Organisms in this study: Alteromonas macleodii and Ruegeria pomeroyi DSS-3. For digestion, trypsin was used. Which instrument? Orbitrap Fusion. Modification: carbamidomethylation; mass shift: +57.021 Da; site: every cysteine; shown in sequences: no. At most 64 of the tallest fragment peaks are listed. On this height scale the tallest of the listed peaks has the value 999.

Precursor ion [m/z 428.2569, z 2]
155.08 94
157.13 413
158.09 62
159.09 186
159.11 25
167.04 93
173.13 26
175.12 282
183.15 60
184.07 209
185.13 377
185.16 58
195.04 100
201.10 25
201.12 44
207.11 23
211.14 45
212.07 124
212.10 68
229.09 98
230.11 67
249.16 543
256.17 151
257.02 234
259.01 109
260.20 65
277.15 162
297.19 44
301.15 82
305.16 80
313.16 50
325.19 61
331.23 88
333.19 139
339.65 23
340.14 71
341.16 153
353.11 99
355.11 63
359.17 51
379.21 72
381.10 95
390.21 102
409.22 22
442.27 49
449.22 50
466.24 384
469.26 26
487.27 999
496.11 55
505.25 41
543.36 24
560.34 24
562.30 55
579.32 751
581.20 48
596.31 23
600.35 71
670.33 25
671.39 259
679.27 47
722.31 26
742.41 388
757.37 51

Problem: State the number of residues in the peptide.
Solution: Peptide length = 8 residues.

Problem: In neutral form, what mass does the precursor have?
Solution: Neutral mass = 2 × (m/z − 1.00728) = 854.499 Da.

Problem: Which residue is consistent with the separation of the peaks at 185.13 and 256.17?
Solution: Peak-to-peak difference 71.04; matches alanine (A), residue mass 71.04.

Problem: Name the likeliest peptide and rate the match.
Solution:
- IAALPGWK	99%

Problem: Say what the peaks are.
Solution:
333.19 → y2
390.21 → y3
487.27 → y4
600.35 → y5
671.39 → y6
185.13 → b2
256.17 → b3
469.26 → y4-H2O
157.13 → a2
341.16 → PGW internal
159.09 → immonium W

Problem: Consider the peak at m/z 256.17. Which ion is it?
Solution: It is b3 at m/z 256.17: the first 3 residues (IAA), charge 1+.

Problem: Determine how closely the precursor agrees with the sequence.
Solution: Calculated m/z: 428.2580; error: -2.5 ppm.